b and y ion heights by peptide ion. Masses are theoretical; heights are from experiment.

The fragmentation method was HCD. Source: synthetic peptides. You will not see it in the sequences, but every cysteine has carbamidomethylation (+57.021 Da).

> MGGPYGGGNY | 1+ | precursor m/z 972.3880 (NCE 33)
182.0812; 4.0 [y1]
189.0692; 7.0 [b2]
246.0907; 36.0 [b3]
296.1241; 11.0 [y2]
343.1435; 16.0 [b4]
467.1885; 33.0 [y5]
506.2068; 36.0 [b5]
563.2283; 34.0 [b6]
620.2497; 21.0 [b7]
630.2518; 17.0 [y6]
677.2712; 23.0 [b8]
727.3046; 100.0 [y7]
784.3260; 59.0 [y8]
791.3141; 23.0 [b9]
841.3475; 12.0 [y9]

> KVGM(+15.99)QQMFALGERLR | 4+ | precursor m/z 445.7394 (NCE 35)
175.1190; 23.0 [y1]
216.6174; 1.0 [b4 2+]
222.6557; 4.0 [y3 2+]
228.1707; 3.0 [b2]
272.1680; 4.0 [y7 3+]
280.6467; 12.0 [b5 2+]
285.1921; 6.0 [b3]
288.2030; 6.0 [y2]
315.6877; 6.0 [y5 2+]
321.1908; 2.0 [y8 3+]
344.6760; 3.0 [b6 2+]
372.2298; 19.0 [y6 2+]
407.7483; 55.0 [y7 2+]
432.2275; 6.0 [b4]
444.3041; 2.0 [y3]
481.2825; 100.0 [y8 2+]
546.8028; 60.0 [y9 2+]
560.2861; 7.0 [b5]
610.8320; 7.0 [y10 2+]
630.3682; 5.0 [y5]
674.8613; 2.0 [y11 2+]
688.3447; 7.0 [b6]
743.4523; 2.0 [y6]
814.4894; 3.0 [y7]
819.3851; 2.0 [b7]

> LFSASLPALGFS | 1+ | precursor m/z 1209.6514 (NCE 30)
253.1183; 8.0 [y2]
261.1598; 6.0 [b2]
310.1397; 4.0 [y3]
419.2289; 6.0 [b4]
423.2238; 15.0 [y4]
506.2609; 7.0 [b5]
591.3137; 100.0 [y6]
619.3450; 7.0 [b6]
704.3978; 10.0 [y7]
787.4349; 6.0 [b8]

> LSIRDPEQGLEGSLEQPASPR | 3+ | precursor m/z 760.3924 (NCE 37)
175.1190; 12.0 [y1]
201.1234; 10.0 [b2]
264.1505; 10.0 [y5 2+]
272.1717; 26.0 [y2]
359.2037; 16.0 [y3]
406.2191; 1.0 [b7 2+]
430.2408; 10.0 [y4]
470.2484; 3.0 [b8 2+]
470.3085; 8.0 [b4]
498.7591; 12.0 [b9 2+]
527.2936; 100.0 [y5]
555.3011; 3.0 [b10 2+]
585.3355; 26.0 [b5]
655.3522; 41.0 [y6]
682.3882; 3.0 [b6]
784.3948; 51.0 [y7]
811.4308; 27.0 [b7]
897.4789; 19.0 [y8]
939.4894; 18.0 [b8]
983.4849; 1.0 [y18 2+]
984.5109; 14.0 [y9]
996.5109; 51.0 [b9]
1041.5323; 44.0 [y10]
1083.5430; 4.0 [y20 2+]
1109.5950; 11.0 [b10]
1170.5750; 24.0 [y11]
1238.6376; 7.0 [b11]
1283.6591; 2.0 [y12]
1340.6804; 4.0 [y13]
1382.6910; 3.0 [b13]
1624.8177; 2.0 [b15]

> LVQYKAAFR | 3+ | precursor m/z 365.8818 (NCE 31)
175.1190; 21.9 [y1]
213.1598; 11.5 [b2]
296.6819; 14.6 [y5 2+]
322.1874; 26.0 [y2]
341.2183; 4.2 [b3]
378.2136; 8.3 [y6 2+]
393.2245; 44.8 [y3]
442.2429; 11.5 [y7 2+]
464.2616; 100.0 [y4]
491.7771; 27.1 [y8 2+]
592.3566; 66.7 [y5]
755.4199; 68.8 [y6]
883.4785; 4.2 [y7]

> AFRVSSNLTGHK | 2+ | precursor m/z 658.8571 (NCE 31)
147.1128; 22.0 [y1]
219.1128; 9.0 [b2]
284.1717; 31.0 [y2]
341.1932; 26.0 [y3]
375.2139; 15.0 [b3]
442.2408; 19.0 [y4]
474.2823; 3.0 [b4]
549.8044; 7.0 [y10 2+]
555.3250; 4.0 [y5]
561.3143; 4.0 [b5]
585.8044; 46.0 [b11 2+]
648.3464; 3.0 [b6]
669.3679; 4.0 [y6]
756.3999; 4.0 [y7]
762.3893; 15.0 [b7]
843.4319; 10.0 [y8]
875.4734; 23.0 [b8]
942.5003; 14.0 [y9]
976.5211; 40.0 [b9]
1033.5425; 100.0 [b10]
1170.6014; 24.0 [b11]

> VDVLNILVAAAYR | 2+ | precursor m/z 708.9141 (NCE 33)
175.1190; 10.0 [y1]
215.1026; 29.0 [b2]
314.1711; 40.0 [b3]
338.1823; 4.0 [y2]
409.2194; 7.0 [y3]
427.2551; 6.0 [b4]
480.2565; 14.0 [y4]
541.2980; 9.0 [b5]
551.2936; 35.0 [y5]
650.3621; 51.0 [y6]
654.3821; 8.0 [b6]
763.4461; 100.0 [y7]
767.4662; 2.0 [b7]
876.5302; 32.0 [y8]
990.5731; 63.0 [y9]
1103.6571; 26.0 [y10]
1202.7256; 5.0 [y11]
1317.7526; 3.0 [y12]

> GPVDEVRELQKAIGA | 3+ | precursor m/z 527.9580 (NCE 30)
147.0764; 6.0 [y2]
155.0815; 48.0 [b2]
254.1499; 7.0 [b3]
260.1605; 3.0 [y3]
331.1976; 2.0 [y4]
369.1768; 4.0 [b4]
377.1981; 1.0 [b7 2+]
459.2926; 3.0 [y5]
493.2931; 3.0 [y9 2+]
542.8273; 14.0 [y10 2+]
587.3511; 3.0 [y6]
607.3486; 16.0 [y11 2+]
661.8568; 6.0 [b12 2+]
664.8621; 100.0 [y12 2+]
714.3963; 72.0 [y13 2+]

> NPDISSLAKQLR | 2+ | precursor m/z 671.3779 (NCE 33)
175.1190; 9.0 [y1]
212.1030; 41.0 [b2]
327.1299; 17.0 [b3]
408.2585; 3.0 [y7 2+]
416.2616; 9.0 [y3]
440.2140; 13.0 [b4]
451.7745; 6.0 [y8 2+]
508.3166; 16.0 [y9 2+]
527.2460; 4.0 [b5]
544.3566; 11.0 [y4]
565.8300; 11.0 [y10 2+]
614.3564; 56.0 [y11 2+]
615.3937; 24.0 [y5]
728.4777; 14.0 [y6]
815.5098; 30.0 [y7]
902.5418; 100.0 [y8]
1015.6259; 29.0 [y9]
1054.5527; 14.0 [b10]
1130.6528; 16.0 [y10]
1227.7056; 1.0 [y11]

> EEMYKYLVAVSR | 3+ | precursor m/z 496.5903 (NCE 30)
175.1190; 14.0 [y1]
181.1133; 1.0 [y3 2+]
216.6319; 3.0 [y4 2+]
259.0925; 7.0 [b2]
262.1510; 18.0 [y2]
266.1661; 3.0 [y5 2+]
361.2194; 31.0 [y3]
390.1329; 2.0 [b3]
432.2565; 100.0 [y4]
468.2873; 9.0 [y8 2+]
531.3250; 48.0 [y5]
549.8190; 3.0 [y9 2+]
553.1963; 2.0 [b4]
615.3392; 7.0 [y10 2+]
644.4090; 11.0 [y6]
807.4723; 13.0 [y7]
844.3546; 4.0 [b6]
935.5673; 2.0 [y8]
957.4387; 3.0 [b7]

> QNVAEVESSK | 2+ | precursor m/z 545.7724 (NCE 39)
147.1128; 40.0 [y1]
234.1448; 52.0 [y2]
243.1088; 36.0 [b2]
321.1768; 100.0 [y3]
342.1772; 12.0 [b3]
450.2195; 55.0 [y4]
549.2878; 60.0 [y5]
678.3304; 53.0 [y6]
749.3676; 90.0 [y7]
848.4360; 24.0 [y8]
962.4789; 6.0 [y9]

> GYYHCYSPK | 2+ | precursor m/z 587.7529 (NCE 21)
147.1128; 5.0 [y1]
221.0921; 18.0 [b2]
244.1656; 42.0 [y2]
331.1976; 18.0 [y3]
384.1554; 6.0 [b3]
396.1789; 33.0 [y6 2+]
477.7105; 100.0 [y7 2+]
521.2143; 22.0 [b4]
559.2422; 14.0 [y8 2+]
654.2916; 42.0 [y5]
681.2449; 11.0 [b5]
791.3505; 68.0 [y6]
844.3083; 21.0 [b6]
931.3403; 47.0 [b7]
954.4138; 38.0 [y7]